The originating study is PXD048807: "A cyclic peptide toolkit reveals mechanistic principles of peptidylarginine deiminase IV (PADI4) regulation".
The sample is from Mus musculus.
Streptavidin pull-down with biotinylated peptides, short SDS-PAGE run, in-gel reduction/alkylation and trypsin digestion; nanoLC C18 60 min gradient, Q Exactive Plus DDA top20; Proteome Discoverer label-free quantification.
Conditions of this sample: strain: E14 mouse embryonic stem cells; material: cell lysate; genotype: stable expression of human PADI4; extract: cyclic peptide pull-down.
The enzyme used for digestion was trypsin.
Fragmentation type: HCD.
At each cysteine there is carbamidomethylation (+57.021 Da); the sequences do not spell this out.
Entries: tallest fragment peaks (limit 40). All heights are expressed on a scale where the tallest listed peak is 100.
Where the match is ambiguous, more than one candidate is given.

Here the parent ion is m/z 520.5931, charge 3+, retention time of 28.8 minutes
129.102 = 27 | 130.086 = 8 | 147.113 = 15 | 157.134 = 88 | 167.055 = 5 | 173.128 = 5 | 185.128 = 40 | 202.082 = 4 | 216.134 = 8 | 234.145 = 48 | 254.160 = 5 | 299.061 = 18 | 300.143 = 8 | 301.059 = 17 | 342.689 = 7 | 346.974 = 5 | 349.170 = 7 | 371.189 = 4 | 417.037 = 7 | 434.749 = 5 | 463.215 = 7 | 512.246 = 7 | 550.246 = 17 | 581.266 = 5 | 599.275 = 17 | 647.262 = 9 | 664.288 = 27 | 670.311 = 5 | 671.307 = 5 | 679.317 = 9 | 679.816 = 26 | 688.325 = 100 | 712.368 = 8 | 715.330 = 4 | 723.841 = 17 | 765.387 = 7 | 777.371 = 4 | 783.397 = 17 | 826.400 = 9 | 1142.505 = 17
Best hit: LAPREESLNSNDSK, 0.99
PTMs: none
Molecular formula: C63H106N20O26
Precursor mass error: -0.8 ppm
Matched intensity: 80%
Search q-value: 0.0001
From protein: Ribosome quality control complex subunit NEMF (Nemf, Q8CCP0)
Protein positions: 785-798
Observed mass: 1558.757 Da
Order taken from the database: P3-S7
Ion assignments: 129.102 y1-H2O+, 130.086 y1-NH3+, 147.113 y1+, 157.134 a2+, 185.128 b2+, 202.082 internal NS, 216.134 y2-H2O+, 234.145 y2+, 254.160 internal PR, 349.170 y3+, 463.215 y4+, 512.246 internal PREE, 550.246 y5+, 599.275 internal PREES, 647.262 y6-NH3+, 664.288 y6+, 679.317 y12-H2O++, 679.816 y12-NH3++, 688.325 y12++, 715.330 y13-NH3++, 723.841 y13++, 765.387 b7-H2O+, 777.371 y7+, 783.397 b7+